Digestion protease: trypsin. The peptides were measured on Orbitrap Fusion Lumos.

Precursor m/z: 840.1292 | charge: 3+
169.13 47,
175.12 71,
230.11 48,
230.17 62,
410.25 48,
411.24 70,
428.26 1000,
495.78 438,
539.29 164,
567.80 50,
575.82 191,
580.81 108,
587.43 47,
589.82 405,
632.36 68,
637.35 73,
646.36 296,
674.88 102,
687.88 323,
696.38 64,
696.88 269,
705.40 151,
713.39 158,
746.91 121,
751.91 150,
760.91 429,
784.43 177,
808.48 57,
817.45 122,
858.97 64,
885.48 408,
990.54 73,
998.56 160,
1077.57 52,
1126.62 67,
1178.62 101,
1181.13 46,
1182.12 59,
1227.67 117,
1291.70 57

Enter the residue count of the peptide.
20 residues long.

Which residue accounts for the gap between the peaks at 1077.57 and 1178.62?
Delta = 101.05; match: threonine (T) (residue mass 101.05).

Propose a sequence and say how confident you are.
(+229.16)-K(+229.16)AC(+57.02)GDSTLTQITAGLDPVGR [99%]

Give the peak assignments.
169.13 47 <?>,
175.12 71 <y1>,
230.11 48 <int TQ>,
230.17 62 <whole tag>,
410.25 48 <y4-18>,
411.24 70 <y4-17>,
428.26 1000 <y4>,
495.78 438 <b5^2>,
539.29 164 <b6^2>,
567.80 50 <?>,
575.82 191 <?>,
580.81 108 <b7-18^2>,
587.43 47 <b1>,
589.82 405 <b7^2>,
632.36 68 <?>,
637.35 73 <b8-18^2>,
646.36 296 <b8^2>,
674.88 102 <?>,
687.88 323 <b9-18^2>,
696.38 64 <?>,
696.88 269 <b9^2>,
705.40 151 <?>,
713.39 158 <y7>,
746.91 121 <?>,
751.91 150 <b10-18^2>,
760.91 429 <b10^2>,
784.43 177 <y8>,
808.48 57 <?>,
817.45 122 <b11^2>,
858.97 64 <b12-18^2>,
885.48 408 <y9>,
990.54 73 <b5>,
998.56 160 <y10>,
1077.57 52 <b6>,
1126.62 67 <y11>,
1178.62 101 <b7>,
1181.13 46 <?>,
1182.12 59 <?>,
1227.67 117 <y12>,
1291.70 57 <b8>

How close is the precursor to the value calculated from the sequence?
Theoretical m/z 840.1282; mass error +1.2 ppm.

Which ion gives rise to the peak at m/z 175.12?
m/z 175.12: y1, the last residue (R), charge 1+.